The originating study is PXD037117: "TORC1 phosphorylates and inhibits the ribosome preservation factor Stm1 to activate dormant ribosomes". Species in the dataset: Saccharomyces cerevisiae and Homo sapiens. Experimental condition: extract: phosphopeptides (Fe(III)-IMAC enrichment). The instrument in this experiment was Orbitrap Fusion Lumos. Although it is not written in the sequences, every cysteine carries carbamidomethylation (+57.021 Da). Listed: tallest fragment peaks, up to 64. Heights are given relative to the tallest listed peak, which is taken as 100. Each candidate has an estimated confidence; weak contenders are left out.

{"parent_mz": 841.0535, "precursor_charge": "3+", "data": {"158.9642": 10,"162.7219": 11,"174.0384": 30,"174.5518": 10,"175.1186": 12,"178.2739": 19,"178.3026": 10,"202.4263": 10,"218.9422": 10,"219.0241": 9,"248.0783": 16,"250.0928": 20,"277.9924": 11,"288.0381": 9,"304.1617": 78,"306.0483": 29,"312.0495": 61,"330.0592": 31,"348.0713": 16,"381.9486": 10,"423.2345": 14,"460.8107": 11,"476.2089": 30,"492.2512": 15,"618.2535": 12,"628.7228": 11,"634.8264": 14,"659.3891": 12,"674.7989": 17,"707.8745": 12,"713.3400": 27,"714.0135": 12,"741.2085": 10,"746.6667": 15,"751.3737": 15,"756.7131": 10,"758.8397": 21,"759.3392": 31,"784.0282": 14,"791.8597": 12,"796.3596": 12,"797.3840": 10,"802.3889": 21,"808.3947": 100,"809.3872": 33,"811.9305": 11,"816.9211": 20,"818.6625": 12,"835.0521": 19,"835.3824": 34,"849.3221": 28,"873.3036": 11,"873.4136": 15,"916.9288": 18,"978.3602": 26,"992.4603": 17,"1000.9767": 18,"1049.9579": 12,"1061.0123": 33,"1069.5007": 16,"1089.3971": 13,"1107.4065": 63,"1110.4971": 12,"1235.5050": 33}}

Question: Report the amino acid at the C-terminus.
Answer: Arginine, symbol R.

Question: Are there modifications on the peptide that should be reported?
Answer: Yes, specifically phosphorylation on S5.

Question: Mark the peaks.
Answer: 175.1186 y_1, 304.1617 y_2, 476.2089 y_4, 849.3221 y_7, 978.3602 y_8, 1107.4065 y_9, 1235.5050 y_10, 618.2535 y_10^2, 674.7989 y_11^2, 758.8397 y_13^2, 873.4136 y_15^2, 916.9288 y_16^2, 1049.9579 y_18^2, 423.2345 b_4, 707.8745 b_13^2, 1089.3971 y_9-H2O, 1000.9767 y_18-H3PO4^2, 1069.5007 y_19-H3PO4^2, 492.2512 b_5-H3PO4, 634.8264 b_12-H2O^2, 808.3947 precursor-H3PO4^3, 835.0521 precursor-H2O^3, 835.3824 precursor-NH3^3, 759.3392 y_13^2 iso1

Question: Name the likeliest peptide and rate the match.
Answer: TALHS[Phospho]VSKTPAIKEEEEDGDER (confidence 90%) / TALHSVS[Phospho]KTPAIKEEEEDGDER (confidence 5%)
The peaks do not settle the modification site.

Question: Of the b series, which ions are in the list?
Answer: b4 and b13.